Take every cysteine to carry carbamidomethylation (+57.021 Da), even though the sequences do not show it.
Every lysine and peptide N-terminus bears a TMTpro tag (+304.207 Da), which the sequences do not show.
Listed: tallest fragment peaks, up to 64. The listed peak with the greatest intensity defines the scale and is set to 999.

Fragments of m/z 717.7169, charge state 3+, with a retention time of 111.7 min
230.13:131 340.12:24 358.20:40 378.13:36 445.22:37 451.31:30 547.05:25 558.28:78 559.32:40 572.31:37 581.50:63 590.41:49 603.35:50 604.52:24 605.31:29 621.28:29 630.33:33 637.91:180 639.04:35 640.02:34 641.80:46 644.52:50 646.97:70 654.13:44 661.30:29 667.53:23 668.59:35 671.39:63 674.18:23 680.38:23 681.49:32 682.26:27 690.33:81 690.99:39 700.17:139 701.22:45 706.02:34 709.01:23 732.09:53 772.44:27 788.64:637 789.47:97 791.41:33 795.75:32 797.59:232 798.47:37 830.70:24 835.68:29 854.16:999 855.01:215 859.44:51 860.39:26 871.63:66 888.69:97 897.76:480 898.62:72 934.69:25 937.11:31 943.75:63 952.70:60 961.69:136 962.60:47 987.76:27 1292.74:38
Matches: {"TLSEVEESISTLISQPN": "90%"}
PTMs: only the fixed ones; Molecular formula: C86[13C]7H156N20[15N]2O35; Calculated mass: 2150.1279 Da; From protein: COMM domain-containing protein 1 (COMMD1, Q8N668); Neutral mass: 2150.129 Da
Peak labels: 230.13 = y(2); 340.12 = y(3)-H2O; 358.20 = y(3); 445.22 = y(4); 558.28 = y(5); 590.41 = b(8)++; 637.91 = b(9)-H2O++; 646.97 = b(9)++; 671.39 = y(6); 690.33 = b(10)++; 700.17 = y(13)-H2O++; 772.44 = y(7); 788.64 = b(12)-H2O++; 797.59 = b(12)++; 854.16 = b(13)++; 859.44 = y(8); 860.39 = y(8) isotope; 888.69 = b(14)-H2O++; 897.76 = b(14)++; 961.69 = b(15)++; 1292.74 = b(9)

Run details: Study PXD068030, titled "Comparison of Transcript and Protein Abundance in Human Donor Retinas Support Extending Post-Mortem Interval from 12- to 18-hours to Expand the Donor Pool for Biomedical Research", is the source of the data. organism=Homo sapiens. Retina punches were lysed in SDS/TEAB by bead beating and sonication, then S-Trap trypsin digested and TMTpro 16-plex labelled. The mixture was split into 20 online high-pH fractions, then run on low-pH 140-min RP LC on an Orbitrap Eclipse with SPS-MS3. Experimental condition: material: retina (macular punch inferior to fovea); mixed in multiplex: post-mortem interval 12 h and 18 h, 7 donors; fraction: high pH fraction 26% acetonitrile. The peptides result from digestion with trypsin. The mass spectrometer used was Orbitrap Eclipse, with CID as the fragmentation method. Fragment tolerance: 0.5 m/z.